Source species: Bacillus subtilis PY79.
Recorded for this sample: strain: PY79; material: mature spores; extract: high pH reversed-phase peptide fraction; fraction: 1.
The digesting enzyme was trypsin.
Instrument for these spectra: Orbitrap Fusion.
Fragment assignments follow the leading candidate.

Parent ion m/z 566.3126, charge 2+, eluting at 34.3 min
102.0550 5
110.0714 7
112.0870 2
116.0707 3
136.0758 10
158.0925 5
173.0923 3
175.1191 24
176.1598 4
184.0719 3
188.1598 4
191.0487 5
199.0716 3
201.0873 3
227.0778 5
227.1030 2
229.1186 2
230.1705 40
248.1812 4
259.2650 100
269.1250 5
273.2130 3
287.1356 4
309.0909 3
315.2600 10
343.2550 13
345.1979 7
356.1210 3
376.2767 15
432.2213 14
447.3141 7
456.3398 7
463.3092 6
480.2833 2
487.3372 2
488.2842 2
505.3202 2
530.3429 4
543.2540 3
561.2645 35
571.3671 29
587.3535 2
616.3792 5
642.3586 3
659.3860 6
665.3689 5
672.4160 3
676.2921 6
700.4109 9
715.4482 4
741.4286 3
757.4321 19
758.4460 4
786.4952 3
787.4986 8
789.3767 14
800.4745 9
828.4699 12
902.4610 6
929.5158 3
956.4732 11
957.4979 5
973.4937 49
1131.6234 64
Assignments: 175.1191 y1 +R | 432.2213 y4 +GAE | 561.2645 y5 +E | 676.2921 y6 +D | 789.3767 y7 +L | 343.2550 b1 +(+229.16)-I | 456.3398 b2 +L | 571.3671 b3 +D | 700.4109 b4 +E | 757.4321 b5 +G | 828.4699 b6 +A | 158.0925 y1-NH3 | 287.1356 y2-NH3 | 543.2540 y5-H2O | 315.2600 a1 | 672.4160 a4 | 800.4745 a6 | 1131.6234 parent | 102.0550 Imm-E | 112.0870 Imm-R-NH3 | 230.1705 intact tag
Ranked matches: {"(+229.16)-ILDEGAER": "99%"}
PTMs: a TMT 6/10/11-plex tag on the N-terminus; Calculated monoisotopic mass: 1130.6134 Da; Error: -2.5 ppm; Intensity explained: 49%; From protein: Tryptophan--tRNA ligase (trpS, P21656); Species: Bacillus subtilis; Observed mass: 1130.611 Da; Stretches of unproven order: none